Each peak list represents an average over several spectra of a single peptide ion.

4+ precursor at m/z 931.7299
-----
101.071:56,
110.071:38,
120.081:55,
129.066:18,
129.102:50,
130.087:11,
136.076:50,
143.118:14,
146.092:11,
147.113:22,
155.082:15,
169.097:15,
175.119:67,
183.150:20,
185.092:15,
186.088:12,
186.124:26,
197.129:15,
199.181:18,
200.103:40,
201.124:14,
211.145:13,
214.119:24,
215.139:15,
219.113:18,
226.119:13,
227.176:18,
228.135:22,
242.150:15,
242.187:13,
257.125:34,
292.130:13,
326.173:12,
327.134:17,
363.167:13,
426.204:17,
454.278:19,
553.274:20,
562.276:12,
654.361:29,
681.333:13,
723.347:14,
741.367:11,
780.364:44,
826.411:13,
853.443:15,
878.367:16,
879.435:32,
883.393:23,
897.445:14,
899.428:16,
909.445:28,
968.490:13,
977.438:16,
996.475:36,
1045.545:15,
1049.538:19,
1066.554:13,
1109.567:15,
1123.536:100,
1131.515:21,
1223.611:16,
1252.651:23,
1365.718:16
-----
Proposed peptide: AGQPAQQSDLINVAQLTAQYYVLKPEAGN(+0.98)AEHAVK, 0.90
Formula: C164H259N45O54
Bond coverage: 14 of 34
Protein: Phosphoglucomutase (pgm, P36938)
Order taken from the database: A1-G2, P4-Q6, S8-D9, V13-K24, P25-E26, G28-N29, A30-E31, H32-V34
Ion assignments: [(147.11, "y1"), (454.28, "y4"), (654.36, "y6"), (826.41, "y8"), (897.45, "y9"), (1123.54, "y11"), (562.28, "y11^2"), (129.07, "b2"), (257.13, "b3"), (553.27, "b6"), (681.33, "b7"), (883.39, "b9"), (996.48, "b10"), (1109.57, "b11"), (1223.61, "b12"), (129.10, "y1-18"), (130.09, "y1-17"), (879.44, "y9-18"), (101.07, "a2"), (968.49, "a10"), (169.10, "internal-PA"), (186.09, "internal-GQ"), (186.12, "internal-NV-28"), (197.13, "internal-LT-18"), (199.18, "internal-LI-28"), (200.10, "internal-AQ"), (214.12, "internal-NV"), (215.14, "internal-LT"), (226.12, "internal-QP"), (227.18, "internal-LI"), (228.14, "internal-IN"), (242.15, "internal-QL"), (242.19, "internal-LK"), (292.13, "internal-QY"), (327.13, "internal-YY"), (363.17, "internal-AQY"), (426.20, "internal-YYV"), (110.07, "immonium H"), (136.08, "immonium Y")]

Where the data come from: This one is from Escherichia coli. The experiment used HCD for fragmentation.